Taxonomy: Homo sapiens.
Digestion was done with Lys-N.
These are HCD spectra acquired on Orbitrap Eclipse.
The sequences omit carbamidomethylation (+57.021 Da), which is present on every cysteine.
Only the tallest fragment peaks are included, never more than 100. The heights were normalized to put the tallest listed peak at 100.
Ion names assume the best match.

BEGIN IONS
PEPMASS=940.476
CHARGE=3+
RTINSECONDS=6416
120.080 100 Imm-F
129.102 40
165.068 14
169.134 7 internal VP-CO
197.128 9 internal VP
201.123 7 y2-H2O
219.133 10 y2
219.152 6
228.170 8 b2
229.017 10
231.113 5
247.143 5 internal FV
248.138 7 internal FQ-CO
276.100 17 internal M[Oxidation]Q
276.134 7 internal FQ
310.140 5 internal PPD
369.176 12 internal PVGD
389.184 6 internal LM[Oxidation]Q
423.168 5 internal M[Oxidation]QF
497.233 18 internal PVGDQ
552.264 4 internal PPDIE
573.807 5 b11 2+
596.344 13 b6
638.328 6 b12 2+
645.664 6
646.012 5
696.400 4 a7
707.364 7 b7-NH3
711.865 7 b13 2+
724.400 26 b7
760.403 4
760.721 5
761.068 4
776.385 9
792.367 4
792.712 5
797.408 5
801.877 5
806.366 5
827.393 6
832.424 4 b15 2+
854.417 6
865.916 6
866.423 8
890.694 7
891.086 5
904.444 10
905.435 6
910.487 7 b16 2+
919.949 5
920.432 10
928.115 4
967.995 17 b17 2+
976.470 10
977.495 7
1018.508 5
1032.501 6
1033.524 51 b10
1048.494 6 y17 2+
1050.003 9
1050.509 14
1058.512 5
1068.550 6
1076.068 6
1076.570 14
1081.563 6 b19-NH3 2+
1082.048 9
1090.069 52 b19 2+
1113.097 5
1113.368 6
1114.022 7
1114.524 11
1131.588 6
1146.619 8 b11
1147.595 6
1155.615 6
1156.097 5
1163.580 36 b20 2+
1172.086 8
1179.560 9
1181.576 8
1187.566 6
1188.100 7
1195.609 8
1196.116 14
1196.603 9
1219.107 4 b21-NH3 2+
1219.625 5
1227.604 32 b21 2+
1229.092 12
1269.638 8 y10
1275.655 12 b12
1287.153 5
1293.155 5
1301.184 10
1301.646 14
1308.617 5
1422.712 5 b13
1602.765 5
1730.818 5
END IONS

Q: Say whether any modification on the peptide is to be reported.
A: Yes, the peptide bears oxidation on M20.

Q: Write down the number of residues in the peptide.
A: The peptide is 24 residues long.

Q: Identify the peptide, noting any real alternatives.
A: KVPVGDQPPDIEFQIRDMLM[Oxidation]QFVT (confidence 95%)